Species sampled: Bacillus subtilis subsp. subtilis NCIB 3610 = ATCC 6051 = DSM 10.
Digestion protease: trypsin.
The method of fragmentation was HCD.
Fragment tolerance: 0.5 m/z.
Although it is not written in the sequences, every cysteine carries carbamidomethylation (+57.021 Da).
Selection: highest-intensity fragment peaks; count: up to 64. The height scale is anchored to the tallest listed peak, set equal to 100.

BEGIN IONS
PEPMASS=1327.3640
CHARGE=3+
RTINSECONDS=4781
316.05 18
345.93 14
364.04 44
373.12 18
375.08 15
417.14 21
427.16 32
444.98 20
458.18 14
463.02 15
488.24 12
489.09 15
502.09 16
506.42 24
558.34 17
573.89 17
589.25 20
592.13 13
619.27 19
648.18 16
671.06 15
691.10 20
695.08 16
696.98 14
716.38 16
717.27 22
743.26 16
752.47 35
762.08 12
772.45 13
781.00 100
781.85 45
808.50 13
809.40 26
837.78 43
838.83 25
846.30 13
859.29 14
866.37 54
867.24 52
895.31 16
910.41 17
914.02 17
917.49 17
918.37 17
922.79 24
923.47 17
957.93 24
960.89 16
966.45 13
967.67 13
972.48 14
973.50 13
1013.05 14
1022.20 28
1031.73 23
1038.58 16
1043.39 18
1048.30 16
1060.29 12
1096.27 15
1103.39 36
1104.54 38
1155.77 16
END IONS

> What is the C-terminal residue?
K, lysine.

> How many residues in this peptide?
36 residues long.

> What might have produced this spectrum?
  IAASYIAALYHTDLIDLSEFVLPVFNGEAEQSELLK - 0.99

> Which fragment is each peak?
y3: 373.12
y4: 502.09
y5: 589.25
b6: 619.27
y6: 717.27
b8-H2O: 743.26
b14^2+: 752.47
y14^2+: 781.00
y7: 846.30
b16^2+: 866.37
y8: 917.49
b18^2+: 966.45
y10: 1103.39
b20^2+: 1104.54

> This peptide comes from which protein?
FMN-dependent NADPH-azoreductase (azr, O07529), residues 18 to 53.

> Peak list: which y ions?
y3, y4, y5, y6, y7, y8, y10 and y14.

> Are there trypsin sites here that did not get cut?
None were missed.

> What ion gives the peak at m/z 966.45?
The peak at m/z 966.45 is assigned to b18^2+, which represents the first 18 residues (IAASYIAALYHTDLIDLS), charge 2+.